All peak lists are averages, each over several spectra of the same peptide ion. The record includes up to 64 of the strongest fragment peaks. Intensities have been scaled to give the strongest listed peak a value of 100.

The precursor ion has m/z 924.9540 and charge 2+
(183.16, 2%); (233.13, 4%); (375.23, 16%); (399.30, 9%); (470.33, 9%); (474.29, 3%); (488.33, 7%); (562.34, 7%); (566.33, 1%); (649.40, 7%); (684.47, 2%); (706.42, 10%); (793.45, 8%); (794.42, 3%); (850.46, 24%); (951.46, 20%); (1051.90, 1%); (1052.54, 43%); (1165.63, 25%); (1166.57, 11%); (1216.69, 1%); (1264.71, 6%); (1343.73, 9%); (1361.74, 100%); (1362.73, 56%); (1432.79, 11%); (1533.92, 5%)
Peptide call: IAMTAPVITTGSGSGGDGEK (high, 99%)
Formula: C76H129N21O30S
Calculated monoisotopic mass: 1847.8935 Da
Explained intensity: 91%
Order taken from the database: I1-M3, G15-K20
Interpreted peaks: 399.30: b(4)-H2O, 470.33: b(5)-H2O, 562.34: y(6), 649.40: y(7), 684.47: b(7), 706.42: y(8), 793.45: y(9), 794.42: y(9) M+1, 850.46: y(10), 951.46: y(11), 1052.54: y(12), 1165.63: y(13), 1166.57: y(13) M+1, 1264.71: y(14), 1343.73: y(15)-H2O, 1361.74: y(15), 1362.73: y(15) M+1, 1432.79: y(16), 1533.92: y(17)

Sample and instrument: Taxon: Zea mays. MS2 fragmentation method: HCD. Fragment tolerance: 0.5 m/z.